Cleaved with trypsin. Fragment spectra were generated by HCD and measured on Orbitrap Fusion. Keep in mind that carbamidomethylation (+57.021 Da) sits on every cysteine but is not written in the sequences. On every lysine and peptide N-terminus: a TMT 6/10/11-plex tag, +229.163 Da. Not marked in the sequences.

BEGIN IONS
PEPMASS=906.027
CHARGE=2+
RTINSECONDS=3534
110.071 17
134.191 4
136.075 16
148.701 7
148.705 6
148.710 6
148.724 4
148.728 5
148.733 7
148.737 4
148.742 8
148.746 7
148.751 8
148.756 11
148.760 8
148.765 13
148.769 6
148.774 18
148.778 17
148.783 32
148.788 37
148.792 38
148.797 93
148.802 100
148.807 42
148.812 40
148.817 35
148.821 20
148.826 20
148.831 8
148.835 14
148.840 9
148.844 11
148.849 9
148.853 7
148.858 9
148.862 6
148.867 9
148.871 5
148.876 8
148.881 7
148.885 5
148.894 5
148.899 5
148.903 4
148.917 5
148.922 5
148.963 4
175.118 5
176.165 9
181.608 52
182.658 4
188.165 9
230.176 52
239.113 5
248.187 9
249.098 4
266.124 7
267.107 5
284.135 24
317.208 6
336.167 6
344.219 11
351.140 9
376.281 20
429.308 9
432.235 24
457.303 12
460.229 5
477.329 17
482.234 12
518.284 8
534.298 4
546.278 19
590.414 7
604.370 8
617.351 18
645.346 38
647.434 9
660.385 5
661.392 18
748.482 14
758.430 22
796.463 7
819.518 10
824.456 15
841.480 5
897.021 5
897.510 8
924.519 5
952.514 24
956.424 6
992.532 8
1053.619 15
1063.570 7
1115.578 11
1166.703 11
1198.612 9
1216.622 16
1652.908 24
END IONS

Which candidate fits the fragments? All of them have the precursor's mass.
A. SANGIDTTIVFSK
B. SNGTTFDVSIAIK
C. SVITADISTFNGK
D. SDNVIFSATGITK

It's D: SDNVIFSATGITK.

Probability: 99%
Matched peaks:
317.21  b1
376.28  y1
432.24  b2
477.33  y2
518.28  a3
546.28  b3
590.41  y3
617.35  a4
645.35  b4
647.43  y4
748.48  y5
758.43  b5
819.52  y6
897.02  precursor-H2O 2+
897.51  precursor-NH3 2+
992.53  b7
1053.62  y8
1063.57  b8
1166.70  y9